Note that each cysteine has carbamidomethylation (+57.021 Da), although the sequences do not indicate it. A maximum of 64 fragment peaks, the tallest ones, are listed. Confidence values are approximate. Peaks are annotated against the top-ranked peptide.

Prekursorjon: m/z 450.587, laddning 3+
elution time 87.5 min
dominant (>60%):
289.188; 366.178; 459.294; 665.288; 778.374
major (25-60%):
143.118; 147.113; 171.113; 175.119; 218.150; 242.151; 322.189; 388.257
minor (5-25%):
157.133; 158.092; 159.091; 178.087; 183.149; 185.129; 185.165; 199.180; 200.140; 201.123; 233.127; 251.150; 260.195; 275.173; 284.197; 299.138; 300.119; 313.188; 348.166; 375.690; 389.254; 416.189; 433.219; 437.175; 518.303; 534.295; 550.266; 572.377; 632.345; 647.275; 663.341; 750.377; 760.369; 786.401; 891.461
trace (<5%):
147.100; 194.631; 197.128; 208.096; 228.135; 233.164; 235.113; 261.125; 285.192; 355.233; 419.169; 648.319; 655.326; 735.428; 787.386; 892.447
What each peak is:
147.113	y1 +K
218.150	y2 +A
289.188	y3 +A
388.257	y4 +V
194.631	y4 2+
459.294	y5 +A
572.377	y6 +L
366.178	b3 +DIH
550.266	b5 +PS
665.288	b6 +D
778.374	b7 +L
891.461	b8 +L
200.140	y2-H2O
348.166	b3-H2O
647.275	b6-H2O
760.369	b7-H2O
201.123	a2
750.377	a7
143.118	internal AV-CO
157.133	internal LA-CO
171.113	internal AV
185.129	internal LA
242.151	internal AVA
251.150	internal IH
284.197	internal LAV
300.119	internal PSD
313.188	internal AVAA
355.233	internal LAVA
Candidates, best first:
1. DIHPSDLLAVAAK | 99%
Monoisotopic mass: 1348.7351 Da
Stretches of unproven order: D1-H3, P4-S5

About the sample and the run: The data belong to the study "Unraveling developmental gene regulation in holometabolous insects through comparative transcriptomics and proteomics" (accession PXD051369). Species of origin: Bombyx mori. Experimental condition: material: whole animal; time: pupa, day 3 post-pupation; stage: pupa. Digestion enzyme: trypsin. Spectra from Orbitrap Exploris 480, fragmentation method HCD.